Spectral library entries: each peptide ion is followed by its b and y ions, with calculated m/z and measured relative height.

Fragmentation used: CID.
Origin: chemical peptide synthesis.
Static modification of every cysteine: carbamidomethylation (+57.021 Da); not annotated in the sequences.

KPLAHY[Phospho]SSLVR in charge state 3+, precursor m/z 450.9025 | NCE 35
175.119	2	y(1)
205.642	1	b(4)(2+)
226.155	2	b(2)
274.187	4	y(2)
387.271	6	y(3)
395.686	10	b(6)(2+)
439.202	18	b(7)(2+)
471.216	3	y(7)(2+)
474.303	4	y(4)
506.734	7	y(8)(2+)
539.260	1	b(9)(2+)
547.335	1	b(5)
561.336	4	y(5)
563.276	10	y(9)(2+)
588.794	2	b(10)(2+)
611.803	100	y(10)(2+)
804.365	5	y(6)

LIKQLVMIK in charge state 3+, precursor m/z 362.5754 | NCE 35
130.602	2	y(2)(2+)
147.113	4	y(1)
227.175	9	b(2)
242.168	3	b(4)(2+)
245.657	5	y(4)(2+)
260.197	6	y(2)
298.710	7	b(5)(2+)
302.199	2	y(5)(2+)
348.244	15	b(6)(2+)
391.237	56	y(3)
413.765	3	b(7)(2+)
430.275	100	y(7)(2+)
483.329	4	b(4)
486.817	28	y(8)(2+)
490.306	16	y(4)
596.413	13	b(5)
603.390	2	y(5)
695.481	2	b(6)
731.448	3	y(6)

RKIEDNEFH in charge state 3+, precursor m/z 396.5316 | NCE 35
143.105	3	b(2)(2+)
156.077	90	y(1)
199.647	6	b(3)(2+)
216.598	3	y(3)(2+)
264.169	9	b(4)(2+)
273.619	2	y(4)(2+)
285.203	41	b(2)
303.145	100	y(2)
321.682	56	b(5)(2+)
331.132	3	y(5)(2+)
378.704	18	b(6)(2+)
398.287	2	b(3)
432.188	15	y(3)
443.225	51	b(7)(2+)
452.196	7	y(7)(2+)
516.759	41	b(8)(2+)
527.330	29	b(4)
546.231	41	y(4)
642.357	13	b(5)
661.258	26	y(5)
756.400	3	b(6)
790.300	6	y(6)
885.442	8	b(7)
903.384	2	y(7)

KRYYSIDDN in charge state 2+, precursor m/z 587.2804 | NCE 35
248.088	7	y(2)
285.203	2	b(2)
363.115	5	y(3)
406.227	3	b(6)(2+)
448.267	1	b(3)
463.740	32	b(7)(2+)
476.199	1	y(4)
521.254	100	b(8)(2+)
523.233	2	y(8)(2+)
563.231	5	y(5)
611.330	9	b(4)
698.362	2	b(5)
726.294	1	y(6)
811.446	15	b(6)
889.357	2	y(7)
926.473	21	b(7)
1041.500	5	b(8)
1045.458	5	y(8)

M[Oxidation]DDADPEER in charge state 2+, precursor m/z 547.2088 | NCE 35
175.119	4	y(1)
263.070	7	b(2)
304.162	7	y(2)
358.664	4	y(6)(2+)
378.097	14	b(3)
433.204	7	y(3)
449.134	18	b(4)
473.691	4	y(8)(2+)
530.257	100	y(4)
564.161	32	b(5)
645.284	25	y(5)
716.321	18	y(6)
790.256	7	b(7)
831.348	21	y(7)
919.299	4	b(8)
946.375	18	y(8)

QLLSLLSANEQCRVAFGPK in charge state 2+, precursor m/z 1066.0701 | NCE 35
301.187	6	y(3)
355.234	6	b(3)
442.266	5	b(4)
448.255	29	y(4)
519.293	28	y(5)
555.350	5	b(5)
618.361	11	y(6)
653.322	2	y(11)(2+)
668.434	5	b(6)
688.841	3	y(12)(2+)
732.357	14	y(13)(2+)
755.466	2	b(7)
757.393	3	b(13)(2+)
774.462	17	y(7)
788.899	18	y(14)(2+)
806.927	3	b(14)(2+)
826.503	5	b(8)
842.446	2	b(15)(2+)
845.441	17	y(15)(2+)
888.957	46	y(16)(2+)
934.493	29	y(8)
940.546	3	b(9)
944.491	5	b(17)(2+)
945.499	55	y(17)(2+)
993.017	8	b(18)(2+)
1002.041	14	y(18)(2+)
1191.594	18	y(10)
1305.637	49	y(11)
1376.674	46	y(12)
1463.706	100	y(13)
1513.779	8	b(13)
1576.790	43	y(14)
1612.848	20	b(14)
1683.885	35	b(15)
1689.874	9	y(15)
1776.906	15	y(16)
1830.953	34	b(16)
1887.974	14	b(17)
1889.990	5	y(17)

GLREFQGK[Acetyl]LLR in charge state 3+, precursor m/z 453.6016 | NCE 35
171.113	3	b(2)
175.119	13	y(1)
201.147	3	y(3)(2+)
228.632	2	b(4)(2+)
286.200	12	y(4)(2+)
288.203	46	y(2)
302.166	10	b(5)(2+)
314.711	25	y(5)(2+)
327.214	8	b(3)
366.195	34	b(6)(2+)
378.740	9	y(6)(2+)
394.706	5	b(7)(2+)
401.287	76	y(3)
456.257	1	b(4)
479.759	36	b(8)(2+)
516.795	2	y(8)(2+)
536.301	25	b(9)(2+)
571.393	17	y(4)
592.843	9	b(10)(2+)
594.846	26	y(9)(2+)
603.325	13	b(5)
628.414	100	y(5)
651.388	1	y(10)(2+)
731.383	16	b(6)
756.473	3	y(6)
788.405	5	b(7)
958.510	2	b(8)

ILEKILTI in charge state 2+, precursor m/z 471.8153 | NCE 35
227.175	34	b(2)
233.150	16	y(2)
346.234	2	y(3)
356.218	5	b(3)
358.731	5	y(6)(2+)
406.268	10	b(7)(2+)
415.273	21	y(7)(2+)
459.318	1	y(4)
484.313	2	b(4)
587.413	10	y(5)
597.397	4	b(5)
710.481	22	b(6)
716.455	100	y(6)
811.529	23	b(7)
829.539	10	y(7)

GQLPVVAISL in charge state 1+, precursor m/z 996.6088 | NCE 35
495.293	3	b(5)
502.324	2	y(5)
594.361	13	b(6)
665.398	30	b(7)
698.445	17	y(7)
778.482	100	b(8)
811.529	5	y(8)
865.514	40	b(9)

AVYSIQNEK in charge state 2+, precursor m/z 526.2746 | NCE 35
171.113	8	b(2)
276.155	1	y(2)
334.176	8	b(3)
390.198	12	y(3)
421.208	6	b(4)
441.222	100	y(7)(2+)
490.756	2	y(8)(2+)
518.257	37	y(4)
534.292	2	b(5)
631.341	12	y(5)
662.351	5	b(6)
718.373	27	y(6)
776.394	1	b(7)
881.436	51	y(7)
905.436	1	b(8)

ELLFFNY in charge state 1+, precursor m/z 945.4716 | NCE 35
296.124	6	y(2)
356.218	9	b(3)
443.193	29	y(3)
503.286	33	b(4)
590.261	59	y(4)
650.355	100	b(5)
703.345	46	y(5)
764.398	86	b(6)
816.429	3	y(6)

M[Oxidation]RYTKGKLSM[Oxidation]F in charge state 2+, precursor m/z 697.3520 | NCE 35
497.779	14	b(8)(2+)
541.295	14	b(9)(2+)
614.812	100	b(10)(2+)
623.834	29	y(10)(2+)
881.466	29	b(7)
994.550	43	b(8)

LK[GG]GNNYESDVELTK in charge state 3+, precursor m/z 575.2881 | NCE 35
248.160	4	y(2)
321.172	2	b(5)(2+)
356.229	3	b(2)
361.245	5	y(3)
396.211	10	y(7)(2+)
402.704	47	b(6)(2+)
413.251	6	b(3)
460.732	6	y(8)(2+)
467.225	60	b(7)(2+)
490.287	17	y(4)
510.741	19	b(8)(2+)
527.294	3	b(4)
542.264	10	y(9)(2+)
568.254	3	b(9)(2+)
589.356	12	y(5)
599.285	2	y(10)(2+)
617.789	10	b(10)(2+)
641.337	28	b(5)
656.307	1	y(11)(2+)
682.310	4	b(11)(2+)
684.818	4	y(12)(2+)
704.383	19	y(6)
738.852	8	b(12)(2+)
789.376	15	b(13)(2+)
791.415	100	y(7)
804.400	16	b(6)
805.886	6	y(13)(2+)
920.457	56	y(8)
933.442	3	b(7)